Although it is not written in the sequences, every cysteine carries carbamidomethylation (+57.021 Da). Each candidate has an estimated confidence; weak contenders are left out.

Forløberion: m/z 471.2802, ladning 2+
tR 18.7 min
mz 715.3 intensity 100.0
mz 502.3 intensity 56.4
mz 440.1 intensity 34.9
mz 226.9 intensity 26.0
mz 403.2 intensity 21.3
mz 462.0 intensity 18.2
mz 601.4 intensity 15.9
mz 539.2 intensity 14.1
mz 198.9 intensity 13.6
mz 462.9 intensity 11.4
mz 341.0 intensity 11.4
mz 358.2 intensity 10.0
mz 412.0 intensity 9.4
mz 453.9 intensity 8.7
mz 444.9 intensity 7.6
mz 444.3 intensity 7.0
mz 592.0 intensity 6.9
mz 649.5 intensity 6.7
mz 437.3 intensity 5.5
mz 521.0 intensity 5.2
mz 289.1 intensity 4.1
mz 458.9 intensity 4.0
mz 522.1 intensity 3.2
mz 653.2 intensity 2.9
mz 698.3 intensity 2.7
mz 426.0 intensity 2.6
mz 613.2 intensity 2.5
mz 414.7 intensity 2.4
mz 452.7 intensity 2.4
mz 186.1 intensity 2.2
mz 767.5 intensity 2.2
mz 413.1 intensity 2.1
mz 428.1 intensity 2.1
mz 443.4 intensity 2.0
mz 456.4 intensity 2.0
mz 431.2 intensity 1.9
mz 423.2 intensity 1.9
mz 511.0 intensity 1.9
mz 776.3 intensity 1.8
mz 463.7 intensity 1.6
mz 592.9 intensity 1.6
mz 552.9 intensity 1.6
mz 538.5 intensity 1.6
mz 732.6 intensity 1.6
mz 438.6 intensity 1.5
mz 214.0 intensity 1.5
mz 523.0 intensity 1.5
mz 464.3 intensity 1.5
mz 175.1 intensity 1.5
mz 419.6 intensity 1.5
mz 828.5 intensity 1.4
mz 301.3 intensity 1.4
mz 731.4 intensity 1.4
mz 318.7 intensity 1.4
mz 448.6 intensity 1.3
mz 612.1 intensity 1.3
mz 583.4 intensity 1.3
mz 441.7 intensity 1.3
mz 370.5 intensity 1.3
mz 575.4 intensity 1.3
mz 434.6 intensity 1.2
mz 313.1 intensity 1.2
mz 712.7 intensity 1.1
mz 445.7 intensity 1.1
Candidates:
- LINVVNNR (very high, 99%)
Share of listed intensity explained: 71%
Cleavages seen: 7 of 7
Source protein: PDZ domain-containing protein (Amuc_2107, B2UPN8)
Order not shown by the fragments: none
Peak annotations:
mz,ion
715.3,y6
502.3,y4
440.1,b4
226.9,b2
403.2,y3
462.0,prec-18^2
601.4,y5
539.2,b5
198.9,a2
341.0,b3
358.2,y6^2
289.1,y2
653.2,b6
698.3,y6-17
414.7,y7^2
767.5,b7

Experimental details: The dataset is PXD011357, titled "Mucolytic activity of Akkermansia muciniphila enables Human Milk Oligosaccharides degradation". The sample is from Akkermansia muciniphila ATCC BAA-835. The study asks whether Akkermansia muciniphila can grow on human milk and degrade human milk oligosaccharides using its mucin-degrading enzymes. Label-free proteomics compared cells grown in basal medium with purified mucin (15 h) against cells grown with 10% human milk (48 h), with 4 biological replicates each and each gel lane cut into three slices. Experimental condition: strain: Muc T (ATCC BAA-835); material: cells; genotype: wild type; medium: basal medium with 0.5% purified mucin; time: 15 h. The peptides come from proteins digested with trypsin. MS instrument: LTQ Orbitrap | fragmentation: CID. The fragment scans are low resolution (about ±0.5 m/z).